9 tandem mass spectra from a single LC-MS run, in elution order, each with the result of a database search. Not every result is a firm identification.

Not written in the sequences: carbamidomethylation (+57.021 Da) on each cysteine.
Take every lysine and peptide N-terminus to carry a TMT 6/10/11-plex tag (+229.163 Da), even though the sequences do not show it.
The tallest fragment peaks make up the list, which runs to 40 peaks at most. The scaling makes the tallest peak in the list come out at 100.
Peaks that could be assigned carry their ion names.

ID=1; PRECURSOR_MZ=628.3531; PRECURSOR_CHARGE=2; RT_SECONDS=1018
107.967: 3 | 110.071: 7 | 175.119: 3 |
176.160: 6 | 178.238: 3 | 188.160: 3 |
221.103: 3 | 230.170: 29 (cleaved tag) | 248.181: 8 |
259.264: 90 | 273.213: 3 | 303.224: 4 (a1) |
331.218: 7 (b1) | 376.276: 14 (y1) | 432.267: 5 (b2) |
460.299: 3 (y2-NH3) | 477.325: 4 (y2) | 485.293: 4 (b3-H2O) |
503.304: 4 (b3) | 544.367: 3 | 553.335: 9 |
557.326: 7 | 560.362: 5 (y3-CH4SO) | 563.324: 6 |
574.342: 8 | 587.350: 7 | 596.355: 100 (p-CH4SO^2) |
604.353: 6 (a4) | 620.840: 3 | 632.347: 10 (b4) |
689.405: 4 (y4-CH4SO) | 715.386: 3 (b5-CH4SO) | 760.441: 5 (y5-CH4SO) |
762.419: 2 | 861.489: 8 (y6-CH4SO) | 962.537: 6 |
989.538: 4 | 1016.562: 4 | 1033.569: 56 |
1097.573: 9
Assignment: TTAEM[+15.9949]TK
Estimated probability: 0.90
Theoretical neutral mass: 1254.6895 Da
Share of listed intensity explained: 46%

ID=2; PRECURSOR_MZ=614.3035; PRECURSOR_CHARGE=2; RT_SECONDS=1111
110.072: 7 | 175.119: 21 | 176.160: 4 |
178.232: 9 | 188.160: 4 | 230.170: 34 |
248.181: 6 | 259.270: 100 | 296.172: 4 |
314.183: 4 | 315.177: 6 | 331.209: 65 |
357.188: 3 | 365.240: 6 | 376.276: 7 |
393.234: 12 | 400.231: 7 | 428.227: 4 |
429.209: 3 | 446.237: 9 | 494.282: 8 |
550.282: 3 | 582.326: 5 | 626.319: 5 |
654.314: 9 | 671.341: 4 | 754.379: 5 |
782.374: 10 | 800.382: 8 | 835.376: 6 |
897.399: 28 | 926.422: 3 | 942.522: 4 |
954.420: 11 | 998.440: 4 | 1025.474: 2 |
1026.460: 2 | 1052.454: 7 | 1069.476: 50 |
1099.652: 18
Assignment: no confident match

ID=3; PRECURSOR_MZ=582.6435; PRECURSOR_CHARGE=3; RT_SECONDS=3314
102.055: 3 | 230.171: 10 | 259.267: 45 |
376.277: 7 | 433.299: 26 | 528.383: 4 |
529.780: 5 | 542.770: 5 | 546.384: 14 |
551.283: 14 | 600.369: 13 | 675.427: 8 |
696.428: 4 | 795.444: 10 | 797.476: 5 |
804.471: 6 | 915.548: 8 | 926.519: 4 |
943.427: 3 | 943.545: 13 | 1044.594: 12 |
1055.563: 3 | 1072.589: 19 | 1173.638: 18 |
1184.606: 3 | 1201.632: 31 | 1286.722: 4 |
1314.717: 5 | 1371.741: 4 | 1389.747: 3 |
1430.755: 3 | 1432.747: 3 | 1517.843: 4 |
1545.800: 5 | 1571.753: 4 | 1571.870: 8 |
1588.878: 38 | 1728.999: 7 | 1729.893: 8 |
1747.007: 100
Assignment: none found

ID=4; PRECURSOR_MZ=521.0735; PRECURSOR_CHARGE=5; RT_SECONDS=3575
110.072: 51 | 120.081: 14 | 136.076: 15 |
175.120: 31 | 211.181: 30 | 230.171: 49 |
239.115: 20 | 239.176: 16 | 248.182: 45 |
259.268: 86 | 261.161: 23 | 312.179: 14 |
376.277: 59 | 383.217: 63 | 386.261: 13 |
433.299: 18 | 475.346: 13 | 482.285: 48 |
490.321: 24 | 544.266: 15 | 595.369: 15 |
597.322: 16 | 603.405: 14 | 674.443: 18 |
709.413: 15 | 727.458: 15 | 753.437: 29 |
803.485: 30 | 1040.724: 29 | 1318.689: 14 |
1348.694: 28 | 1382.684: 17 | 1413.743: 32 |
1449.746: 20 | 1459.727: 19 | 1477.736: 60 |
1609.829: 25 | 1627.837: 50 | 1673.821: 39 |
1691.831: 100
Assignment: none found

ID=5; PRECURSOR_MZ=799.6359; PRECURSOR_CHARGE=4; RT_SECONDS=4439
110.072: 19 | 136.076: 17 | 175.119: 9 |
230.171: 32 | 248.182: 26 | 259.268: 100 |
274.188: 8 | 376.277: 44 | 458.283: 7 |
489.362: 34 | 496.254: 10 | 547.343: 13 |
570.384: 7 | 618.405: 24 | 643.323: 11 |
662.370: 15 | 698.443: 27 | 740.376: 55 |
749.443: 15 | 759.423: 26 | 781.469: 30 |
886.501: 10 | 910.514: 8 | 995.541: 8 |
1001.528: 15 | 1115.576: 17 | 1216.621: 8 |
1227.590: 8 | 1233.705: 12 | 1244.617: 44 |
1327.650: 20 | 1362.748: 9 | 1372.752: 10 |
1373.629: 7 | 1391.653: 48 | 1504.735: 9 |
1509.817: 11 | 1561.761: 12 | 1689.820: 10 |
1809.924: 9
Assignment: no reliable match

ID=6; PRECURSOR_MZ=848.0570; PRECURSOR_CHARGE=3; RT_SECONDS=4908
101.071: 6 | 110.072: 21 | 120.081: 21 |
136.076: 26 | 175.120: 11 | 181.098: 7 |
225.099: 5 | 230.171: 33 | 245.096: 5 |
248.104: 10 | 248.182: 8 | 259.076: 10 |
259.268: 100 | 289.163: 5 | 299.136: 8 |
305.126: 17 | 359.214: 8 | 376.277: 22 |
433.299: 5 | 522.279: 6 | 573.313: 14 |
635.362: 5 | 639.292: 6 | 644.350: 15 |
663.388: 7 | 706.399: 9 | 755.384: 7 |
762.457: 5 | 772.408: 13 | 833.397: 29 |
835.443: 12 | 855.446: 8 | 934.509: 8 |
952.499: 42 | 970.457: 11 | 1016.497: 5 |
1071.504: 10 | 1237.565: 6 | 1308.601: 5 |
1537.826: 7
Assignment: not identified

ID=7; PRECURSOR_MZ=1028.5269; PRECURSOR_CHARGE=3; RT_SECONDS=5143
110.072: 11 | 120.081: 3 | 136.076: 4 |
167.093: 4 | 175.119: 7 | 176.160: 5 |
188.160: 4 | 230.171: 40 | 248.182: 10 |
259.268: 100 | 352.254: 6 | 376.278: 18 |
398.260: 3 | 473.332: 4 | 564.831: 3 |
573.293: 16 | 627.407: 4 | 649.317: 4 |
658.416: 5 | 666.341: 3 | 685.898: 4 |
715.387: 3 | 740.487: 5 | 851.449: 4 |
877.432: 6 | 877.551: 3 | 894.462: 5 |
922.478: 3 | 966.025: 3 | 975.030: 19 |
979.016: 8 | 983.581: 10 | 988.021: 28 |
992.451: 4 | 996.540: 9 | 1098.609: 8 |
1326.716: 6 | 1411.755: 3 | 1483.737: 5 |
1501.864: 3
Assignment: unidentified

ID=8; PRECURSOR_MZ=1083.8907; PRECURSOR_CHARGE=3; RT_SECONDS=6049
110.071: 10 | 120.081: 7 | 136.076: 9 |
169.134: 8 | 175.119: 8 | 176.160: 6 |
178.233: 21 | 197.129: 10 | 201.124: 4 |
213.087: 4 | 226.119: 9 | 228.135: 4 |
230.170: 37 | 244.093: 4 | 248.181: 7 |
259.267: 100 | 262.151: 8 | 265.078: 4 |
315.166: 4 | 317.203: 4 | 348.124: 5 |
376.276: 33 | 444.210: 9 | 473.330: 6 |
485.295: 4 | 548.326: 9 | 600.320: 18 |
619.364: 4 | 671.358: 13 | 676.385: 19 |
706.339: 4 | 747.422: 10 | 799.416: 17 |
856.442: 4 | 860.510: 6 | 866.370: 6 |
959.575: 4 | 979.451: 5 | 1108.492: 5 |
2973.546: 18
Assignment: no reliable match

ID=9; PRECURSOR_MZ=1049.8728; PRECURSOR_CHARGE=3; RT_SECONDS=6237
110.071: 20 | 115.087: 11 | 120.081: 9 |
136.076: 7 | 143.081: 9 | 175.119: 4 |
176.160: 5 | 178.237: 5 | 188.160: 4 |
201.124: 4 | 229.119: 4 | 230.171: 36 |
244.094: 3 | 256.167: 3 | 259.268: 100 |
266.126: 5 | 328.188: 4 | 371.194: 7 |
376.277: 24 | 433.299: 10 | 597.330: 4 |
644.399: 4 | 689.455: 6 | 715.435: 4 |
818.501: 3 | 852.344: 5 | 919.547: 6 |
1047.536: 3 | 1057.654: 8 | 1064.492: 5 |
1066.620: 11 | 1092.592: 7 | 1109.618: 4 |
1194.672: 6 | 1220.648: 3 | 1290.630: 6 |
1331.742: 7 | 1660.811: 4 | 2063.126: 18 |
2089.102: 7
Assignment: not identified

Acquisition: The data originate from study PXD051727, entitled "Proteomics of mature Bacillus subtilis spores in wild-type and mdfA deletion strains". Organism of origin: Bacillus subtilis PY79. Experimental condition: strain: PY79; material: mature spores; extract: high pH reversed-phase peptide fraction; fraction: 3. The proteins were cleaved with trypsin. Which instrument? Orbitrap Fusion.